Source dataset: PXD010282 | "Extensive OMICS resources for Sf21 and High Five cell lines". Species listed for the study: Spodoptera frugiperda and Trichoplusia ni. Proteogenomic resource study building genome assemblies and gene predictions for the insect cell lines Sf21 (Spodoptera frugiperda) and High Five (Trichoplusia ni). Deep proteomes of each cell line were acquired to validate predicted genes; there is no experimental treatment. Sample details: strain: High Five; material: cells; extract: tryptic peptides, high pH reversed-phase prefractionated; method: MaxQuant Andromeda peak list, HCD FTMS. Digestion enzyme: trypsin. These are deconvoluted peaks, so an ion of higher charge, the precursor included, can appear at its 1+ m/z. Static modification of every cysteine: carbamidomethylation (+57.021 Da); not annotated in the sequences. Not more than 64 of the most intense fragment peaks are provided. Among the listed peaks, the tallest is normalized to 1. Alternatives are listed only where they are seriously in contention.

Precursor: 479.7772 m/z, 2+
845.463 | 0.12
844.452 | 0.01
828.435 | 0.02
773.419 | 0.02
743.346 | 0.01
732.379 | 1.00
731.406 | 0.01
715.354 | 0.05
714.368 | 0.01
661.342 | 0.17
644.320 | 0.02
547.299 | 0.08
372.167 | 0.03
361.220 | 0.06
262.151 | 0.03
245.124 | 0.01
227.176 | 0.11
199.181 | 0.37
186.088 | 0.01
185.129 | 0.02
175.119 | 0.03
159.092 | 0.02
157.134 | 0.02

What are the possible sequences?
LIANWVSR
Confidence: confident, 99%

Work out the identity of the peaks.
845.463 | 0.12 y7
844.452 | 0.01 none
828.435 | 0.02 y7-NH3
773.419 | 0.02 none
743.346 | 0.01 none
732.379 | 1.00 y6
731.406 | 0.01 none
715.354 | 0.05 y6-NH3
714.368 | 0.01 y6-H2O
661.342 | 0.17 y5
644.320 | 0.02 y5-NH3
547.299 | 0.08 y4
372.167 | 0.03 internal ANW
361.220 | 0.06 y3
262.151 | 0.03 y2
245.124 | 0.01 y2-NH3
227.176 | 0.11 b2
199.181 | 0.37 a2
186.088 | 0.01 internal AN
185.129 | 0.02 internal IA
175.119 | 0.03 y1
159.092 | 0.02 Imm-W
157.134 | 0.02 internal IA-CO